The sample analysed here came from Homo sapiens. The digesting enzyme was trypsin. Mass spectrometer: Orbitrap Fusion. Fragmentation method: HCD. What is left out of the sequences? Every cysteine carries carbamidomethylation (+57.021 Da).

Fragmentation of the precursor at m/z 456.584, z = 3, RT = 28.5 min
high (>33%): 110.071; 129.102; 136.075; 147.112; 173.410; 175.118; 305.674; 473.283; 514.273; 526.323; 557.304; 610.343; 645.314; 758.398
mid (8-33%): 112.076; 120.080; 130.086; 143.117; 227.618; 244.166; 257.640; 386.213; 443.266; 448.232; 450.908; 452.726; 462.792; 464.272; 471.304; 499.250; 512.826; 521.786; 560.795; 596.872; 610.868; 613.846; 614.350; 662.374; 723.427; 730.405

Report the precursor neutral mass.
From (m/z − 1.00728) × 3 we get 1366.730 Da.

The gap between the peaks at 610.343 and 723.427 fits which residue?
Observed difference: 113.084. Matching residue: leucine or isoleucine (L/I). Residue mass: 113.084.

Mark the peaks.
175.12 y1 +R | 473.28 y4 +GLQ | 610.34 y5 +H | 305.67 y5 2+ | 723.43 y6 +L | 386.21 b3 +RTQ | 514.27 b4 +Q | 257.64 b4 2+ | 645.31 b5 +M | 758.40 b6 +L | 448.23 b7 2+ +H | 730.41 a6 | 450.91 parent-NH3 3+ | 110.07 imm. H

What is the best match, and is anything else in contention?
#1 RTQQMLHGLQR (99%)

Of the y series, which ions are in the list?
y1, y4, y5 and y6.

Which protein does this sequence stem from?
Double-strand-break repair protein rad21 homolog (RAD21, O60216), residues 559 to 569.